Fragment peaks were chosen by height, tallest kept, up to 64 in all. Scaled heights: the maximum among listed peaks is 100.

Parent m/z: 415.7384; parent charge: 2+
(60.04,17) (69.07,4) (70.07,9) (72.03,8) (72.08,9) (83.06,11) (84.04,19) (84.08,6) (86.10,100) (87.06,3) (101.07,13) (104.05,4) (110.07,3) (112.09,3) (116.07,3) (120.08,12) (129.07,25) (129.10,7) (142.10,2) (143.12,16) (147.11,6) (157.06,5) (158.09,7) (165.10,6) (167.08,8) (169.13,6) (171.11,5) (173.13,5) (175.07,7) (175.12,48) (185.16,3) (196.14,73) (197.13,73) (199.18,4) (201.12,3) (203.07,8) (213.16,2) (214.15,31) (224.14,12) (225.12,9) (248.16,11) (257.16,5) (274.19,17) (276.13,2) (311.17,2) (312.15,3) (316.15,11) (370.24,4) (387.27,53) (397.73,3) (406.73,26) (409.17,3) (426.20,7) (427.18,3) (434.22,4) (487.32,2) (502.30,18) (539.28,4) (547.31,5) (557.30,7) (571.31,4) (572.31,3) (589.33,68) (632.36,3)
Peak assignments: 175.12 is y(1)+ +R; 274.19 is y(2)+ +V; 387.27 is y(3)+ +L; 502.30 is y(4)+ +D; 589.33 is y(5)+ +S; 158.09 is y(1)-NH3+; 257.16 is y(2)-NH3+; 370.24 is y(3)-NH3+; 571.31 is y(5)-H2O+; 224.14 is b(2)-H2O+; 225.12 is b(2)-NH3+; 311.17 is b(3)-H2O+; 312.15 is b(3)-NH3+; 426.20 is b(4)-H2O+; 427.18 is b(4)-NH3+; 539.28 is b(5)-H2O+; 101.07 is a(1)+; 214.15 is a(2)+; 406.73 is p-H2O++; 173.13 is internal IS-CO; 175.07 is internal SD-CO; 185.16 is internal LV-CO; 201.12 is internal IS; 203.07 is internal SD; 213.16 is internal LV; 316.15 is internal ISD; 60.04 is Imm-S; 72.08 is Imm-V; 84.04 is Imm-Q-NH3; 86.10 is Imm-L/I; 112.09 is Imm-R-NH3
Candidate peptides:
- QISDLVR, 99%
Monoisotopic mass: 829.4658 Da
Share of listed intensity explained: 60%
Cleavages seen: 5 of 6
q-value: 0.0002
From protein: GatB/YqeY domain-containing protein (NITMOv2_1125, A0A0K2G9A9)
Protein positions: 138-144
Taxon: Nitrospira moscoviensis
Residues the ladder does not order: Q1-I2

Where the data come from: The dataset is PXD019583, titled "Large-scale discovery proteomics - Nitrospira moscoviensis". Sample: Nitrospira moscoviensis. Sample conditions: run type: fraction series; strain: M-1; genome: NZ_CP011801.1; material: cells; medium: NOB mineral salts medium with nitrite; setting: membrane bioreactor, steady state; extract: soluble protein fraction, high pH reversed-phase fractionated; fraction: high pH fraction 3. The sample was digested using trypsin. Instrument for these spectra: Q Exactive.